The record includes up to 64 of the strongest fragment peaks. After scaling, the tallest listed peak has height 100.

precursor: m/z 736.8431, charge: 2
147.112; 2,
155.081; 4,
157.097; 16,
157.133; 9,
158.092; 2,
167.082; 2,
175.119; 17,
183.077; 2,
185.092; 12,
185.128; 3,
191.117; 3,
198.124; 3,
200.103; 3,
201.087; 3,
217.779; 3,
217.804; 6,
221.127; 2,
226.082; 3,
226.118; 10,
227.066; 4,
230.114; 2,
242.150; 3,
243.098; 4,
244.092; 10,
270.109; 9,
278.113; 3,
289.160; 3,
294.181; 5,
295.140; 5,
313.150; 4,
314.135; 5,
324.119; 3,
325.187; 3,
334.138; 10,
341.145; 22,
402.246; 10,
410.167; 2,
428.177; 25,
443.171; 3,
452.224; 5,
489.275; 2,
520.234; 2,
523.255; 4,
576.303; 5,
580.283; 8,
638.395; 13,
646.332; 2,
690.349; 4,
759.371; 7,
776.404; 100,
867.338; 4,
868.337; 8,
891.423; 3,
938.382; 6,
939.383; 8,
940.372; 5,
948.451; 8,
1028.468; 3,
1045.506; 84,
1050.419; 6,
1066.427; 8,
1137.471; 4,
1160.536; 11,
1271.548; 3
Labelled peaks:
* 175.119 = y1
* 289.160 = y2
* 452.224 = y3
* 580.283 = y4
* 776.404 = y6
* 891.423 = y7
* 948.451 = y8
* 1045.506 = y9
* 523.255 = y9 2+
* 1160.536 = y10
* 185.092 = b2
* 313.150 = b3
* 428.177 = b4
* 158.092 = y1-NH3
* 759.371 = y6-NH3
* 1028.468 = y9-NH3
* 167.082 = b2-H2O
* 295.140 = b3-H2O
* 410.167 = b4-H2O
* 157.097 = a2
* 155.081 = internal-PG
* 198.124 = internal-PQ-CO
* 226.118 = internal-PQ
* 244.092 = internal-QD
* 270.109 = internal-DPG
* 278.113 = internal-YN
* 325.187 = internal-PVQ
* 341.145 = internal-PQD
Best match: SPQDPGDPVQYNR (0.99)
PTMs: none; Formula: C62H93N19O23; Intensity explained: 70%; Bonds covered: 10 of 12; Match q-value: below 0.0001; Protein's organism: Homo sapiens

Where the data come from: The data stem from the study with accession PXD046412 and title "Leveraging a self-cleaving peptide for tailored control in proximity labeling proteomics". Sample source (organism): Homo sapiens. Sample conditions: material: cells; extract: streptavidin pull-down of biotinylated proteins. Digestion protease: trypsin. Recorded on Q Exactive HF. Where isotope peaks gave a fragment's charge, it was converted to its singly charged m/z.